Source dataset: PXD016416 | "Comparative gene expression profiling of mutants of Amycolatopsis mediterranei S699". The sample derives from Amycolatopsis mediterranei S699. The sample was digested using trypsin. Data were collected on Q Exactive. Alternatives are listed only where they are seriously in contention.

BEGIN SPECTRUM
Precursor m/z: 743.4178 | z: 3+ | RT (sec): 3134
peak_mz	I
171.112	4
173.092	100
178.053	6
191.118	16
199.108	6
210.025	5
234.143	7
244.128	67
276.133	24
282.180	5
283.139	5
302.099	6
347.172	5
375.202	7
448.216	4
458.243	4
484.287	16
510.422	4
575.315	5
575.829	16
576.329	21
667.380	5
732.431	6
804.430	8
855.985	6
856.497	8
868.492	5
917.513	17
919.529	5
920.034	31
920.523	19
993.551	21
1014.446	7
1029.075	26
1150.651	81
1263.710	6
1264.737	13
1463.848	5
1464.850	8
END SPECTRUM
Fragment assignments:
171.112: internal-GL
173.092: b2
234.143: y2
244.128: b3
276.133: internal-AFG
347.172: internal-AAFG
375.202: internal-GAFV
448.216: b5
484.287: y4
575.829: y11++
576.329: y11++ 13C
732.431: y14++
868.492: y8
919.529: y18++
1150.651: y11
1463.848: y14
1464.850: y14 13C
Likeliest peptide: TAAFGAFVSLLPGKDGLVHISK (high)
PTMs: none; Theoretical neutral mass: 2227.2365 Da; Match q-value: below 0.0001; Species: Amycolatopsis mediterranei; Measured neutral mass: 2227.232 Da; Order taken from the database: T1-A2, A6-V8, S9-L11, P12-K14, D15-V18, H19-I20, S21-K22